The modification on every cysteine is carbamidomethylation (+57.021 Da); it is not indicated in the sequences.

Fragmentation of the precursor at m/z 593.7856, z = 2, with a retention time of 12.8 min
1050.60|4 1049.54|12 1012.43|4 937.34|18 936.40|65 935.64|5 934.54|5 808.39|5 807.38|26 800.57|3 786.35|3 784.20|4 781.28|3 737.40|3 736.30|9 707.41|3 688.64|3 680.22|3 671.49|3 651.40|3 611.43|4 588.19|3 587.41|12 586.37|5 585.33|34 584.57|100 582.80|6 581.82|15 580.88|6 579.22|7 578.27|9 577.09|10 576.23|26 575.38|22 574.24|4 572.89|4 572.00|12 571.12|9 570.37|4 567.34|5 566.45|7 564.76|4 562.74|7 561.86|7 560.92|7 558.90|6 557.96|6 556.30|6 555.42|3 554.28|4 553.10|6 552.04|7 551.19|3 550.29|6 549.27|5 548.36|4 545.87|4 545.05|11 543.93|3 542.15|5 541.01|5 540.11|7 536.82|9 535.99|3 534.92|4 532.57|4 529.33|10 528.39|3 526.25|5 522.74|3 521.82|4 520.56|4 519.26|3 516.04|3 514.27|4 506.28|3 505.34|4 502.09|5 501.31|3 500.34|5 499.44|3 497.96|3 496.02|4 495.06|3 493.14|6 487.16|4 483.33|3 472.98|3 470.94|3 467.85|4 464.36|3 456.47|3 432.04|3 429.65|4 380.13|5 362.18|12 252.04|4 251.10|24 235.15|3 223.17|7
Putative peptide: HLEACSSVQR
Match confidence: almost certain, 99%
Runners-up: nothing close
Modifications: only the fixed ones | Share of listed intensity explained: 42% | Bonds covered: 6 of 9 | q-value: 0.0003
Fragment annotation:
576.23 y5
736.30 y6
807.38 y7
936.40 y8
1049.54 y9
251.10 b2
380.13 b3
1012.43 b9
362.18 b3-H2O
680.22 b6-H2O
223.17 a2
584.57 precursor-H2O²⁺
577.09 y5 M+1
737.40 y6 M+1
808.39 y7 M+1
937.34 y8 M+1
1050.60 y9 M+1

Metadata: The sample: run type: standard; material: synthetic tryptic peptide pool. For these measurements the instrument was Orbitrap Fusion ETD and fragmentation was done by CID. Fragment tolerance: 0.5 m/z. Material: synthetic peptides.